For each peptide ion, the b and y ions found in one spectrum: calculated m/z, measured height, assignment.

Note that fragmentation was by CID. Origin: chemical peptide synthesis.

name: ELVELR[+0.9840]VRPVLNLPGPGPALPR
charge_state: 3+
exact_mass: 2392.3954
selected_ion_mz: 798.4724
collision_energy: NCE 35
msms:
  - {mz: 272.172, i: 1, label: "y2"}
  - {mz: 354.214, i: 5, label: "y7^2"}
  - {mz: 385.256, i: 5, label: "y3"}
  - {mz: 431.251, i: 26, label: "y9^2"}
  - {mz: 471.245, i: 2, label: "b4"}
  - {mz: 544.814, i: 1, label: "y11^2"}
  - {mz: 553.346, i: 11, label: "y5"}
  - {mz: 584.329, i: 6, label: "b5"}
  - {mz: 601.356, i: 2, label: "y12^2"}
  - {mz: 610.367, i: 7, label: "y6"}
  - {mz: 653.398, i: 3, label: "b11^2"}
  - {mz: 699.417, i: 23, label: "y14^2"}
  - {mz: 707.420, i: 7, label: "y7"}
  - {mz: 710.420, i: 15, label: "b12^2"}
  - {mz: 741.414, i: 7, label: "b6"}
  - {mz: 764.441, i: 12, label: "y8"}
  - {mz: 766.962, i: 100, label: "b13^2"}
  - {mz: 777.467, i: 29, label: "y15^2"}
  - {mz: 827.002, i: 12, label: "y16^2"}
  - {mz: 843.999, i: 2, label: "b15^2"}
  - {mz: 861.494, i: 86, label: "y9"}
  - {mz: 892.525, i: 2, label: "b16^2"}
  - {mz: 905.544, i: 13, label: "y17^2"}
  - {mz: 921.036, i: 1, label: "b17^2"}
  - {mz: 962.086, i: 6, label: "y18^2"}
  - {mz: 969.562, i: 7, label: "b18^2"}
  - {mz: 996.584, i: 16, label: "b8"}
  - {mz: 1026.607, i: 9, label: "y19^2"}
  - {mz: 1061.623, i: 17, label: "b20^2"}
  - {mz: 1076.142, i: 9, label: "y20^2"}
  - {mz: 1088.621, i: 75, label: "y11"}
  - {mz: 1132.684, i: 1, label: "y21^2"}
  - {mz: 1300.774, i: 1, label: "y13"}
  - {mz: 1305.789, i: 2, label: "b11"}
  - {mz: 1397.826, i: 3, label: "y14"}
  - {mz: 1532.916, i: 12, label: "b13"}

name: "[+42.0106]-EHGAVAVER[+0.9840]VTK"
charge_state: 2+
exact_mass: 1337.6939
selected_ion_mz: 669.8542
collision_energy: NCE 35
msms:
  - {mz: 248.160, i: 7, label: "y2"}
  - {mz: 309.119, i: 24, label: "b2"}
  - {mz: 347.229, i: 25, label: "y3"}
  - {mz: 366.141, i: 29, label: "b3"}
  - {mz: 366.716, i: 3, label: "y6^2"}
  - {mz: 402.235, i: 10, label: "y7^2"}
  - {mz: 418.201, i: 1, label: "b8^2"}
  - {mz: 437.178, i: 46, label: "b4"}
  - {mz: 487.287, i: 2, label: "y9^2"}
  - {mz: 496.743, i: 1, label: "b9^2"}
  - {mz: 504.314, i: 12, label: "y4"}
  - {mz: 515.798, i: 2, label: "y10^2"}
  - {mz: 536.246, i: 52, label: "b5"}
  - {mz: 546.278, i: 2, label: "b10^2"}
  - {mz: 584.328, i: 100, label: "y11^2"}
  - {mz: 596.801, i: 6, label: "b11^2"}
  - {mz: 607.283, i: 28, label: "b6"}
  - {mz: 633.357, i: 23, label: "y5"}
  - {mz: 706.352, i: 14, label: "b7"}
  - {mz: 732.425, i: 22, label: "y6"}
  - {mz: 803.462, i: 56, label: "y7"}
  - {mz: 835.394, i: 16, label: "b8"}
  - {mz: 902.531, i: 38, label: "y8"}
  - {mz: 973.568, i: 23, label: "y9"}
  - {mz: 992.480, i: 3, label: "b9"}
  - {mz: 1030.589, i: 40, label: "y10"}
  - {mz: 1091.548, i: 10, label: "b10"}
  - {mz: 1167.648, i: 1, label: "y11"}
  - {mz: 1192.596, i: 7, label: "b11"}

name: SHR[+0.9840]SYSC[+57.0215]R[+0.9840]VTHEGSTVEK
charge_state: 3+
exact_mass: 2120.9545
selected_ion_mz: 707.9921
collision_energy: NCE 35
msms:
  - {mz: 225.098, i: 24, label: "b2"}
  - {mz: 276.155, i: 2, label: "y2"}
  - {mz: 375.224, i: 1, label: "y3"}
  - {mz: 382.183, i: 10, label: "b3"}
  - {mz: 443.717, i: 7, label: "y8^2"}
  - {mz: 469.215, i: 3, label: "b4"}
  - {mz: 494.241, i: 7, label: "y9^2"}
  - {mz: 518.717, i: 1, label: "b8^2"}
  - {mz: 543.775, i: 18, label: "y10^2"}
  - {mz: 563.304, i: 3, label: "y5"}
  - {mz: 618.775, i: 5, label: "b10^2"}
  - {mz: 620.325, i: 10, label: "y6"}
  - {mz: 622.318, i: 3, label: "y11^2"}
  - {mz: 632.279, i: 3, label: "b5"}
  - {mz: 687.304, i: 14, label: "b11^2"}
  - {mz: 702.333, i: 9, label: "y12^2"}
  - {mz: 719.311, i: 1, label: "b6"}
  - {mz: 745.849, i: 11, label: "y13^2"}
  - {mz: 749.368, i: 11, label: "y7"}
  - {mz: 751.826, i: 2, label: "b12^2"}
  - {mz: 827.380, i: 19, label: "y14^2"}
  - {mz: 870.896, i: 100, label: "y15^2"}
  - {mz: 874.376, i: 3, label: "b15^2"}
  - {mz: 879.341, i: 1, label: "b7"}
  - {mz: 886.427, i: 11, label: "y8"}
  - {mz: 923.910, i: 2, label: "b16^2"}
  - {mz: 949.439, i: 87, label: "y16^2"}
  - {mz: 987.474, i: 15, label: "y9"}
  - {mz: 988.432, i: 18, label: "b17^2"}
  - {mz: 1086.543, i: 10, label: "y10"}
  - {mz: 1135.495, i: 2, label: "b9"}
  - {mz: 1236.543, i: 1, label: "b10"}

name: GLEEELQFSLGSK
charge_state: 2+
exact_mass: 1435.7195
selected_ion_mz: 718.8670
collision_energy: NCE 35
msms:
  - {mz: 234.145, i: 7, label: "y2"}
  - {mz: 291.166, i: 26, label: "y3"}
  - {mz: 300.155, i: 5, label: "b3"}
  - {mz: 404.250, i: 37, label: "y4"}
  - {mz: 429.198, i: 10, label: "b4"}
  - {mz: 440.250, i: 1, label: "y8^2"}
  - {mz: 491.282, i: 62, label: "y5"}
  - {mz: 504.772, i: 1, label: "y9^2"}
  - {mz: 558.241, i: 23, label: "b5"}
  - {mz: 569.293, i: 2, label: "y10^2"}
  - {mz: 633.814, i: 24, label: "y11^2"}
  - {mz: 638.351, i: 100, label: "y6"}
  - {mz: 671.325, i: 55, label: "b6"}
  - {mz: 690.356, i: 29, label: "y12^2"}
  - {mz: 766.409, i: 76, label: "y7"}
  - {mz: 799.383, i: 63, label: "b7"}
  - {mz: 879.493, i: 54, label: "y8"}
  - {mz: 946.452, i: 54, label: "b8"}
  - {mz: 1008.536, i: 33, label: "y9"}
  - {mz: 1033.484, i: 32, label: "b9"}
  - {mz: 1137.579, i: 35, label: "y10"}
  - {mz: 1146.568, i: 37, label: "b10"}
  - {mz: 1203.589, i: 20, label: "b11"}
  - {mz: 1266.621, i: 8, label: "y11"}
  - {mz: 1290.621, i: 23, label: "b12"}

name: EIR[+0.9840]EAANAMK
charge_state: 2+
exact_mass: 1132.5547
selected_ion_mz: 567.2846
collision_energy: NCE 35
msms:
  - {mz: 243.134, i: 4, label: "b2"}
  - {mz: 278.153, i: 16, label: "y2"}
  - {mz: 349.190, i: 19, label: "y3"}
  - {mz: 367.679, i: 2, label: "y7^2"}
  - {mz: 400.219, i: 5, label: "b3"}
  - {mz: 428.712, i: 5, label: "b8^2"}
  - {mz: 446.221, i: 55, label: "y8^2"}
  - {mz: 463.233, i: 61, label: "y4"}
  - {mz: 494.232, i: 29, label: "b9^2"}
  - {mz: 502.763, i: 2, label: "y9^2"}
  - {mz: 529.262, i: 3, label: "b4"}
  - {mz: 534.270, i: 68, label: "y5"}
  - {mz: 600.299, i: 2, label: "b5"}
  - {mz: 605.308, i: 70, label: "y6"}
  - {mz: 671.336, i: 2, label: "b6"}
  - {mz: 734.350, i: 100, label: "y7"}
  - {mz: 785.379, i: 2, label: "b7"}
  - {mz: 856.416, i: 2, label: "b8"}
  - {mz: 891.435, i: 12, label: "y8"}
  - {mz: 987.456, i: 4, label: "b9"}

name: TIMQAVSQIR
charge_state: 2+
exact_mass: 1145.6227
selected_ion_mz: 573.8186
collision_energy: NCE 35
msms:
  - {mz: 175.119, i: 7, label: "y1"}
  - {mz: 215.139, i: 19, label: "b2"}
  - {mz: 288.203, i: 21, label: "y2"}
  - {mz: 346.180, i: 8, label: "b3"}
  - {mz: 401.233, i: 4, label: "y7^2"}
  - {mz: 416.262, i: 13, label: "y3"}
  - {mz: 466.753, i: 100, label: "y8^2"}
  - {mz: 474.238, i: 12, label: "b4"}
  - {mz: 503.294, i: 58, label: "y4"}
  - {mz: 523.295, i: 10, label: "y9^2"}
  - {mz: 545.275, i: 35, label: "b5"}
  - {mz: 602.362, i: 39, label: "y5"}
  - {mz: 644.344, i: 27, label: "b6"}
  - {mz: 673.399, i: 34, label: "y6"}
  - {mz: 731.376, i: 8, label: "b7"}
  - {mz: 801.458, i: 26, label: "y7"}
  - {mz: 859.434, i: 12, label: "b8"}
  - {mz: 932.498, i: 42, label: "y8"}
  - {mz: 972.518, i: 22, label: "b9"}

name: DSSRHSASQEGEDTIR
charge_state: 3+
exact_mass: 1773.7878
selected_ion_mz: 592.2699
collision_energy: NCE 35
msms:
  - {mz: 175.119, i: 3, label: "y1"}
  - {mz: 288.203, i: 3, label: "y2"}
  - {mz: 292.133, i: 2, label: "b5^2"}
  - {mz: 335.649, i: 11, label: "b6^2"}
  - {mz: 371.167, i: 16, label: "b7^2"}
  - {mz: 389.251, i: 17, label: "y3"}
  - {mz: 414.683, i: 17, label: "b8^2"}
  - {mz: 446.199, i: 6, label: "b4"}
  - {mz: 474.225, i: 3, label: "y8^2"}
  - {mz: 478.713, i: 23, label: "b9^2"}
  - {mz: 504.278, i: 25, label: "y4"}
  - {mz: 517.741, i: 7, label: "y9^2"}
  - {mz: 543.234, i: 100, label: "b10^2"}
  - {mz: 553.260, i: 1, label: "y10^2"}
  - {mz: 571.745, i: 33, label: "b11^2"}
  - {mz: 583.258, i: 39, label: "b5"}
  - {mz: 633.320, i: 15, label: "y5"}
  - {mz: 636.266, i: 18, label: "b12^2"}
  - {mz: 665.305, i: 4, label: "y12^2"}
  - {mz: 670.290, i: 5, label: "b6"}
  - {mz: 690.342, i: 99, label: "y6"}
  - {mz: 693.779, i: 19, label: "b13^2"}
  - {mz: 741.327, i: 20, label: "b7"}
  - {mz: 743.356, i: 4, label: "y13^2"}
  - {mz: 744.303, i: 6, label: "b14^2"}
  - {mz: 786.872, i: 11, label: "y14^2"}
  - {mz: 800.845, i: 15, label: "b15^2"}
  - {mz: 819.384, i: 52, label: "y7"}
  - {mz: 828.359, i: 11, label: "b8"}
  - {mz: 830.388, i: 1, label: "y15^2"}
  - {mz: 947.443, i: 7, label: "y8"}
  - {mz: 956.418, i: 5, label: "b9"}
  - {mz: 1034.475, i: 17, label: "y9"}
  - {mz: 1105.512, i: 4, label: "y10"}

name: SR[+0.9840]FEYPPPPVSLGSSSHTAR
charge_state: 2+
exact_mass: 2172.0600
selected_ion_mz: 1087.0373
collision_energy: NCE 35
msms:
  - {mz: 484.263, i: 1, label: "y4"}
  - {mz: 521.235, i: 2, label: "b4"}
  - {mz: 571.295, i: 1, label: "y5"}
  - {mz: 599.812, i: 2, label: "y12^2"}
  - {mz: 648.339, i: 16, label: "y13^2"}
  - {mz: 684.299, i: 5, label: "b5"}
  - {mz: 696.865, i: 11, label: "y14^2"}
  - {mz: 745.359, i: 69, label: "y7"}
  - {mz: 781.352, i: 1, label: "b6"}
  - {mz: 802.380, i: 9, label: "y8"}
  - {mz: 826.923, i: 8, label: "y16^2"}
  - {mz: 878.404, i: 1, label: "b7"}
  - {mz: 891.444, i: 1, label: "y17^2"}
  - {mz: 915.464, i: 3, label: "y9"}
  - {mz: 964.979, i: 15, label: "y18^2"}
  - {mz: 975.457, i: 1, label: "b8"}
  - {mz: 999.981, i: 1, label: "b19^2"}
  - {mz: 1002.496, i: 7, label: "y10"}
  - {mz: 1043.521, i: 6, label: "y19^2"}
  - {mz: 1171.578, i: 2, label: "b10"}
  - {mz: 1198.617, i: 5, label: "y12"}
  - {mz: 1258.610, i: 1, label: "b11"}
  - {mz: 1295.670, i: 13, label: "y13"}
  - {mz: 1371.694, i: 3, label: "b12"}
  - {mz: 1392.723, i: 25, label: "y14"}
  - {mz: 1489.776, i: 100, label: "y15"}
  - {mz: 1652.839, i: 4, label: "y16"}
  - {mz: 1781.882, i: 2, label: "y17"}
  - {mz: 1826.871, i: 1, label: "b17"}

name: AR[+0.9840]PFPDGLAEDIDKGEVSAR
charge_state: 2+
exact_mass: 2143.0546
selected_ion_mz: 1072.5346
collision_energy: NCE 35
msms:
  - {mz: 432.257, i: 1, label: "y4"}
  - {mz: 618.321, i: 4, label: "y6"}
  - {mz: 642.317, i: 3, label: "b12^2"}
  - {mz: 685.330, i: 3, label: "b6"}
  - {mz: 730.373, i: 5, label: "y14^2"}
  - {mz: 746.416, i: 17, label: "y7"}
  - {mz: 836.413, i: 16, label: "y16^2"}
  - {mz: 861.442, i: 2, label: "y8"}
  - {mz: 909.947, i: 1, label: "y17^2"}
  - {mz: 926.473, i: 1, label: "b9"}
  - {mz: 949.960, i: 3, label: "b18^2"}
  - {mz: 958.473, i: 100, label: "y18^2"}
  - {mz: 974.527, i: 4, label: "y9"}
  - {mz: 1037.016, i: 3, label: "y19^2"}
  - {mz: 1055.516, i: 21, label: "b10"}
  - {mz: 1089.553, i: 3, label: "y10"}
  - {mz: 1170.543, i: 2, label: "b11"}
  - {mz: 1218.596, i: 2, label: "y11"}
  - {mz: 1289.633, i: 3, label: "y12"}
  - {mz: 1398.654, i: 2, label: "b13"}
  - {mz: 1459.739, i: 17, label: "y14"}
  - {mz: 1671.818, i: 7, label: "y16"}
  - {mz: 1915.940, i: 2, label: "y18"}

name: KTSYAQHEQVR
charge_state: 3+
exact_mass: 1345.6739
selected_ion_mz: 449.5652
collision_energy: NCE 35
msms:
  - {mz: 175.119, i: 2, label: "y1"}
  - {mz: 274.187, i: 1, label: "y2"}
  - {mz: 334.677, i: 7, label: "y5^2"}
  - {mz: 402.246, i: 5, label: "y3"}
  - {mz: 408.704, i: 4, label: "b7^2"}
  - {mz: 434.225, i: 5, label: "y7^2"}
  - {mz: 473.225, i: 2, label: "b8^2"}
  - {mz: 515.757, i: 4, label: "y8^2"}
  - {mz: 531.289, i: 10, label: "y4"}
  - {mz: 537.254, i: 2, label: "b9^2"}
  - {mz: 551.282, i: 3, label: "b5"}
  - {mz: 559.273, i: 37, label: "y9^2"}
  - {mz: 586.788, i: 2, label: "b10^2"}
  - {mz: 609.797, i: 100, label: "y10^2"}
  - {mz: 668.347, i: 6, label: "y5"}
  - {mz: 679.341, i: 2, label: "b6"}
  - {mz: 796.406, i: 1, label: "y6"}
  - {mz: 867.443, i: 1, label: "y7"}

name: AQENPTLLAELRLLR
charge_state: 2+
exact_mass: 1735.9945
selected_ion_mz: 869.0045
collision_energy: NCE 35
msms:
  - {mz: 288.203, i: 1, label: "y2"}
  - {mz: 329.146, i: 2, label: "b3"}
  - {mz: 401.287, i: 7, label: "y3"}
  - {mz: 443.188, i: 3, label: "b4"}
  - {mz: 540.241, i: 4, label: "b5"}
  - {mz: 557.388, i: 2, label: "y4"}
  - {mz: 641.289, i: 1, label: "b6"}
  - {mz: 647.914, i: 30, label: "y11^2"}
  - {mz: 670.472, i: 26, label: "y5"}
  - {mz: 704.935, i: 100, label: "y12^2"}
  - {mz: 754.373, i: 5, label: "b7"}
  - {mz: 769.457, i: 15, label: "y13^2"}
  - {mz: 781.949, i: 3, label: "b14^2"}
  - {mz: 799.515, i: 3, label: "y6"}
  - {mz: 833.486, i: 4, label: "y14^2"}
  - {mz: 938.494, i: 2, label: "b9"}
  - {mz: 983.636, i: 6, label: "y8"}
  - {mz: 1067.537, i: 2, label: "b10"}
  - {mz: 1096.720, i: 4, label: "y9"}
  - {mz: 1180.621, i: 4, label: "b11"}
  - {mz: 1197.768, i: 1, label: "y10"}
  - {mz: 1294.821, i: 4, label: "y11"}
  - {mz: 1336.722, i: 5, label: "b12"}
  - {mz: 1449.806, i: 2, label: "b13"}
  - {mz: 1537.906, i: 1, label: "y13"}
  - {mz: 1562.890, i: 16, label: "b14"}